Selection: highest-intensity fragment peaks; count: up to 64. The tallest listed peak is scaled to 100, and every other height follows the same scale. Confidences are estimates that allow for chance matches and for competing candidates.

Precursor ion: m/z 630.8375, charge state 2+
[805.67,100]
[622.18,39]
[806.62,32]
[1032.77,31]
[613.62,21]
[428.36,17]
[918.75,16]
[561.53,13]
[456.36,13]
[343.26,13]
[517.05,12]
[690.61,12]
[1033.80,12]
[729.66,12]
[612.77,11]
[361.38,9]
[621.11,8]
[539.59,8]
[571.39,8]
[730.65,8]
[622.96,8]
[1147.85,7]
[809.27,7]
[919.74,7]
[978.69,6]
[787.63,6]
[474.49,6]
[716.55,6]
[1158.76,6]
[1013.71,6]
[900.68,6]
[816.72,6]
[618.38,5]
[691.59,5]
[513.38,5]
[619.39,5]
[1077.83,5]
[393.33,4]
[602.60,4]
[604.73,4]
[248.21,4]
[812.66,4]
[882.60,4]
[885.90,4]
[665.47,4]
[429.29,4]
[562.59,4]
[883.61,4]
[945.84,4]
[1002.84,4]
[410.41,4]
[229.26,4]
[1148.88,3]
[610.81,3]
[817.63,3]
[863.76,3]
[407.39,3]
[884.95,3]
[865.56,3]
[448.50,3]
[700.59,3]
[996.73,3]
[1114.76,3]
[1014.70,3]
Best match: LDNIDESILTK
Chance of being right: 0.99
Other contenders: n/a
Modifications: none
Precursor mass error: -0.4 ppm
Cleavages seen: 10 of 10
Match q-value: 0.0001
Fragment assignments:
[805.67,100] (y7)
[622.18,39] (precursor-H2O++)
[806.62,32] (y7 isotope)
[1032.77,31] (y9)
[613.62,21] (?)
[428.36,17] (a4)
[918.75,16] (y8)
[561.53,13] (y5)
[456.36,13] (b4)
[343.26,13] (b3)
[517.05,12] (y9++)
[690.61,12] (y6)
[1033.80,12] (y9 isotope)
[729.66,12] (?)
[612.77,11] (?)
[361.38,9] (y3)
[621.11,8] (?)
[539.59,8] (?)
[571.39,8] (b5)
[730.65,8] (?)
[622.96,8] (?)
[1147.85,7] (y10)
[809.27,7] (?)
[919.74,7] (y8 isotope)
[978.69,6] (?)
[787.63,6] (?)
[474.49,6] (y4)
[716.55,6] (?)
[1158.76,6] (?)
[1013.71,6] (b9)
[900.68,6] (?)
[816.72,6] (?)
[618.38,5] (?)
[691.59,5] (y6 isotope)
[513.38,5] (?)
[619.39,5] (?)
[1077.83,5] (?)
[393.33,4] (?)
[602.60,4] (?)
[604.73,4] (?)
[248.21,4] (y2)
[812.66,4] (?)
[882.60,4] (b8-H2O)
[885.90,4] (?)
[665.47,4] (?)
[429.29,4] (?)
[562.59,4] (y5 isotope)
[883.61,4] (?)
[945.84,4] (?)
[1002.84,4] (?)
[410.41,4] (?)
[229.26,4] (b2)
[1148.88,3] (y10 isotope)
[610.81,3] (?)
[817.63,3] (?)
[863.76,3] (?)
[407.39,3] (?)
[884.95,3] (?)
[865.56,3] (?)
[448.50,3] (?)
[700.59,3] (b6)
[996.73,3] (b9-NH3)
[1114.76,3] (b10)
[1014.70,3] (?)

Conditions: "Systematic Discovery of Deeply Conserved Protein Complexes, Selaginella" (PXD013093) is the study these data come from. Sampled organism(s): Selaginella moellendorffii. The sample: run type: fraction series; material: green tissue; extract: native protein extract, size exclusion chromatography; fraction: SEC fraction 20. enzyme=trypsin. Recorded on Orbitrap Fusion Lumos. MS2 resolution: low (0.5 m/z tolerance).